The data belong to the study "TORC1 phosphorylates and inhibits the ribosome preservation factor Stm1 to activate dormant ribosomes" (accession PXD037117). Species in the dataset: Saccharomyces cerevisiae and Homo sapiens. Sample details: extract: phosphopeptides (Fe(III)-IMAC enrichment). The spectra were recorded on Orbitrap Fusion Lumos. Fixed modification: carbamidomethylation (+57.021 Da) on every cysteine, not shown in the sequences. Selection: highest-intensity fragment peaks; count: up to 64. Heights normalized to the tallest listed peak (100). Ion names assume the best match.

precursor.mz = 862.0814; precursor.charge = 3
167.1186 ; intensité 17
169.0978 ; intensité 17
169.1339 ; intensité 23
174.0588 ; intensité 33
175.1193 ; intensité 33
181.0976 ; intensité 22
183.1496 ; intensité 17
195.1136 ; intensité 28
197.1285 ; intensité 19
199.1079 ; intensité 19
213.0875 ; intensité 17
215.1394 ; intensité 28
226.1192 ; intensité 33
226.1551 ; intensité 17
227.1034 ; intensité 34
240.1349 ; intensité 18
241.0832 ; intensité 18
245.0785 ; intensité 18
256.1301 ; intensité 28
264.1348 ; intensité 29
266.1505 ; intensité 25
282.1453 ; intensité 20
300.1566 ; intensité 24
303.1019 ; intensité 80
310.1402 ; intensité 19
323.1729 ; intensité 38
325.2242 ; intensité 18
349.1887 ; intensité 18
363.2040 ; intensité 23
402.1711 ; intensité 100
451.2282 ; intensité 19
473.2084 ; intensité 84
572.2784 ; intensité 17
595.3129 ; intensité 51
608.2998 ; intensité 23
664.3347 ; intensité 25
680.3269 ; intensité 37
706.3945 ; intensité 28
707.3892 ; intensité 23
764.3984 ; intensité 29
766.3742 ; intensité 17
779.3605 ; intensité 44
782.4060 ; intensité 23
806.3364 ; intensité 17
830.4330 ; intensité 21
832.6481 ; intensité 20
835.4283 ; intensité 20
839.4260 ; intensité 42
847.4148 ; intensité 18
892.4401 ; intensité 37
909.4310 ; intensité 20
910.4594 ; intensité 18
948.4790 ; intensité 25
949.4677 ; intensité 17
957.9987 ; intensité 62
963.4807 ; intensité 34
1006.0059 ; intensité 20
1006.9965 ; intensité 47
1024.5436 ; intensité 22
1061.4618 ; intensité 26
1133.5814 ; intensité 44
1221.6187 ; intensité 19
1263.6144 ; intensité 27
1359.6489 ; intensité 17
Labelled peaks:
175.1193 y1
595.3129 y4
1061.4618 y8
1006.9965 y17 2+
174.0588 b1
303.1019 b2
402.1711 b3
473.2084 b4
572.2784 b5
664.3347 y5-H3PO4
779.3605 y6-H3PO4
892.4401 y7-H3PO4
963.4807 y8-H3PO4
1133.5814 y10-H3PO4
957.9987 y17-H3PO4 2+
169.1339 int VP-CO
197.1285 int VP
282.1453 int EVA-H2O
300.1566 int EVA
325.2242 int PVK
Putative peptide: [Acetyl]-MEVAVPVKQEAEGLALDS[Phospho]PWHR - near certain, 99%
Modifications: acetylation on the N-terminus and phosphorylation on S18; Mass error: +1.2 ppm